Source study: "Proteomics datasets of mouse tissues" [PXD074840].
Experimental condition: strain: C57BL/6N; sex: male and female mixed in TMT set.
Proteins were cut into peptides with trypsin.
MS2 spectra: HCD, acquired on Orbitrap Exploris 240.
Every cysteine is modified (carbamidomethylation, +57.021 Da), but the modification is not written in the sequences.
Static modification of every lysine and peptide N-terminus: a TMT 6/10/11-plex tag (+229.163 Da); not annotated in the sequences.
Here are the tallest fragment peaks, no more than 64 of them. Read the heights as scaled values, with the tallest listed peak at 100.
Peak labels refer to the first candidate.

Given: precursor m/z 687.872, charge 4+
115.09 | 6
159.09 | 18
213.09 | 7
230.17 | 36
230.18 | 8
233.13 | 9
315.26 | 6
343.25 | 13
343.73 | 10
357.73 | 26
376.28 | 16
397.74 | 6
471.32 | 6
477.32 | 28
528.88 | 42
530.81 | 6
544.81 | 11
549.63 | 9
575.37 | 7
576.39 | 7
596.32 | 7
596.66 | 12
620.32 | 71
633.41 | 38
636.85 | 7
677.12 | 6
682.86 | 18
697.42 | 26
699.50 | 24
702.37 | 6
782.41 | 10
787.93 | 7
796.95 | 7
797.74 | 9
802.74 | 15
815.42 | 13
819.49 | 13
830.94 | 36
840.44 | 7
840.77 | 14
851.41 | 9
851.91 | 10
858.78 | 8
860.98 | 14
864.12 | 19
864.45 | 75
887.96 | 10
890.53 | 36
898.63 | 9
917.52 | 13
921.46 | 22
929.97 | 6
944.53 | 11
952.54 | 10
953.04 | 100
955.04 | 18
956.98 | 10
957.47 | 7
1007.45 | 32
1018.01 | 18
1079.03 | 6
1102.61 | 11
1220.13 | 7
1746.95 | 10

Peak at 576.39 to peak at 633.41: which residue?
Measured gap 57.02 versus residue mass 57.02: a match to glycine (G).

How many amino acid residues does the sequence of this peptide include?
21 amino acid residues.

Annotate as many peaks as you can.
376.28 y1, 477.32 y2, 576.39 y3, 633.41 y4, 819.49 y5, 890.53 y6, 1102.61 y8, 782.41 y12++, 830.94 y13++, 887.96 y14++, 1018.01 y16++, 802.74 y20+++, 343.25 b1, 357.73 b5++, 544.81 b8++, 636.85 b10++, 702.37 b11++, 549.63 b13+++, 929.97 b15++, 620.32 b15+++, 697.42 b5-NH3, 397.74 b6-NH3++, 815.42 b13-NH3++, 921.46 b15-NH3++, 956.98 b16-NH3++, 315.26 a1, 213.09 int. PD, 159.09 imm W, 230.17 whole tag

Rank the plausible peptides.
  IASGRPYNPSMSRPDAWGVTK (prob. 99%)

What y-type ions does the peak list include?
y1, y2, y3, y4, y5, y6, y8, y12, y13, y14, y16 and y20.

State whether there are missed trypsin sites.
None.

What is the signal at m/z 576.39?
It is y3 at m/z 576.39: the last 3 residues (VTK), charge 1+.